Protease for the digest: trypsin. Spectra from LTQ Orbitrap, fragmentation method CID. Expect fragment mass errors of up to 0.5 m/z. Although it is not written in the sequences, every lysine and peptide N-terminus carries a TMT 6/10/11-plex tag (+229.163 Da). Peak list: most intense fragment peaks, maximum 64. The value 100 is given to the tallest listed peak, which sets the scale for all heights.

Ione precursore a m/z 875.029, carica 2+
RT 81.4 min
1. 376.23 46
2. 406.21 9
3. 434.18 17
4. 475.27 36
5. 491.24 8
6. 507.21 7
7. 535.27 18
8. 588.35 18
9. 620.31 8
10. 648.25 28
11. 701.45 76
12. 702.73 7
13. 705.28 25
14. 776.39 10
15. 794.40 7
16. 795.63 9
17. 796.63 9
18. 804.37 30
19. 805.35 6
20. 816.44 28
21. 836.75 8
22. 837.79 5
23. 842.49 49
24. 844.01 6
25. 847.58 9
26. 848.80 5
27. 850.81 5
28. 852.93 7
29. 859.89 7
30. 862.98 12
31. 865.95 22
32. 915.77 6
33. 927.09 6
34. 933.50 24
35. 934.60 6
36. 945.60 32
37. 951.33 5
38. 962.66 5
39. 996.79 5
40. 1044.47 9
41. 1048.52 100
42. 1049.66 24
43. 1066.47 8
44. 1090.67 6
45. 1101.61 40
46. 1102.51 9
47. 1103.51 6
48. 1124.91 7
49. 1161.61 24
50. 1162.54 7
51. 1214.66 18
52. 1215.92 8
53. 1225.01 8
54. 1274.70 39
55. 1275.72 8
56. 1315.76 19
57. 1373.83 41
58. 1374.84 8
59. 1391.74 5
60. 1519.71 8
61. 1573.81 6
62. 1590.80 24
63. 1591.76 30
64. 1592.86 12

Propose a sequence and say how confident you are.
GFTLGVEDILVK, 99%

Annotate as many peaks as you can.
1048.52: b8, 701.45: y4, 376.23: y1, 1373.83: b11, 1101.61: y8, 1274.70: b10, 475.27: y2, 945.60: y6, 804.37: b6, 816.44: y5, 648.25: b4, 705.28: b5, 933.50: b7, 1049.66: b8 iso1, 1161.61: b9, 865.95: p-H2O++, 1315.76: y10, 1214.66: y9, 535.27: b3, 588.35: y3, 434.18: b2, 776.39: a6, 1044.47: y7, 406.21: a2, 1102.51: y8 iso1, 1374.84: b11 iso1, 620.31: a4, 1275.72: b10 iso1, 507.21: a3, 1162.54: b9 iso1, 934.60: b7 iso1, 805.35: b6 iso1

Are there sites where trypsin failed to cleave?
No site was missed.

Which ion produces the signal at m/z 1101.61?
m/z 1101.61 is assigned as y8, that is, the last 8 residues (GVEDILVK), charge 1+.

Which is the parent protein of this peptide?
DNA-directed RNA polymerase I subunit RPA1 (POLR1A, O95602), residues 794 to 805.

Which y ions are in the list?
y1, y2, y3, y4, y5, y6, y7, y8, y9 and y10.